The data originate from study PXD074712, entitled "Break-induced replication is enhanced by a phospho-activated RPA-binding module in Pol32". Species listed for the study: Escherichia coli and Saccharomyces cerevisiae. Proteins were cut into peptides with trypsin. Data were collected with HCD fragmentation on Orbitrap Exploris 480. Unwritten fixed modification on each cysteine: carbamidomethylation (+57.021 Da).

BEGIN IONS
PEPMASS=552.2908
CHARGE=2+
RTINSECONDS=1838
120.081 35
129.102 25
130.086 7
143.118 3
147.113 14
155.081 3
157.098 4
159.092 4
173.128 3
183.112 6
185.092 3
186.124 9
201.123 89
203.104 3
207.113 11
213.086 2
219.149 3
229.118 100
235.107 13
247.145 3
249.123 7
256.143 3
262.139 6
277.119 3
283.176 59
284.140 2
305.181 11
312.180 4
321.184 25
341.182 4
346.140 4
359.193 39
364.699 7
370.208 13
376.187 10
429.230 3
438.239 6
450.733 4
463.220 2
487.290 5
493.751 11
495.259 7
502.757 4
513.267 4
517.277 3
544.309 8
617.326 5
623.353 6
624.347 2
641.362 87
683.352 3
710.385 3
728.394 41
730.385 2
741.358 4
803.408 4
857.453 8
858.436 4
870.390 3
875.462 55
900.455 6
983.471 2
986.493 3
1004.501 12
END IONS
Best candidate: VEFSPGKPDK, 99%
Modified residues: none
Molecular formula: C50H78N12O16
Theoretical neutral mass: 1102.5659 Da
Error: +1.1 ppm
Explained intensity: 90%
Source protein: UPF0294 protein YafD (yafD, P0A8U4)
Location: 257-266
Taxon: Escherichia coli
Order not shown by the fragments: none
Annotated peaks: y1 = 147.113, y2 = 262.139, y3 = 359.193, y4 = 487.290, y5 = 544.309, y6 = 641.362, y6++ = 321.184, y7 = 728.394, y7++ = 364.699, y8 = 875.462, y8++ = 438.239, y9 = 1004.501, y9++ = 502.757, b2 = 229.118, b3 = 376.187, b4 = 463.220, y1-H2O = 129.102, y1-NH3 = 130.086, y3-H2O = 341.182, y6-H2O = 623.353, y6-H2O++ = 312.180, y7-H2O = 710.385, y8-H2O = 857.453, y8-NH3 = 858.436, y8-H2O++ = 429.230, y9-H2O = 986.493, y9-H2O++ = 493.751, a2 = 201.123, PG internal = 155.081, SP-CO internal = 157.098, SP internal = 185.092, GK internal = 186.124, FS-CO internal = 207.113, PD internal = 213.086, FS internal = 235.107, EF-CO internal = 249.123, EF internal = 277.119, PGK internal = 283.176, SPGK internal = 370.208, PGKPD internal = 495.259, imm F = 120.081